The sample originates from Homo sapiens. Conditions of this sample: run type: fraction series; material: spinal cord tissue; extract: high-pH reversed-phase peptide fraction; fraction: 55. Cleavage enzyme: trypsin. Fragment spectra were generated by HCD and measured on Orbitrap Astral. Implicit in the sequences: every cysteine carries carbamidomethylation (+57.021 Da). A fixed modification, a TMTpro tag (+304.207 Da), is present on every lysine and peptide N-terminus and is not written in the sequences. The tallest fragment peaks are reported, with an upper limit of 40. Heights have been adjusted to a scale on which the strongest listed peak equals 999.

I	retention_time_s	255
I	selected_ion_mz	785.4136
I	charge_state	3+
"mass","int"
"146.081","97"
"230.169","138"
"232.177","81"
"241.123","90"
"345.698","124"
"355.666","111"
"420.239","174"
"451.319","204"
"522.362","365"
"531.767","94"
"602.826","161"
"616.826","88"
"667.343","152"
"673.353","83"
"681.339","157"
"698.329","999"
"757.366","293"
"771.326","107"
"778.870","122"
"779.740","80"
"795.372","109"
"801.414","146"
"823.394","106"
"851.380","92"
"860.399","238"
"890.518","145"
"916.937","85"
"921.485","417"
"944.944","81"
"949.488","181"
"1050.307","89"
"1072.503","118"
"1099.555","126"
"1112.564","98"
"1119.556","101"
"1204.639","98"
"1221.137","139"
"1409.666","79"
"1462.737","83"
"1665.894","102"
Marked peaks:
451.319: y1 +K
522.362: y2 +A
345.698: b4++
531.767: b8++
1119.556: b9 +G
616.826: b10++ +I
681.339: b11++ +E
860.399: b14++ +END
916.937: b15++ +L
673.353: b4-NH3
801.414: b6-NH3
851.380: b14-H2O++
779.740: precursor-NH3+++
Leading candidate: RGGDAGM(ox)PGIEENDLAK, likely, 65%; alternatively RGGDAGMP(ox)GIEENDLAK, long shot, 35%
Source protein: Protein GOLM2 (GOLM2, Q6P4E1)
Protein's organism: Homo sapiens
Observed mass: 2353.219 Da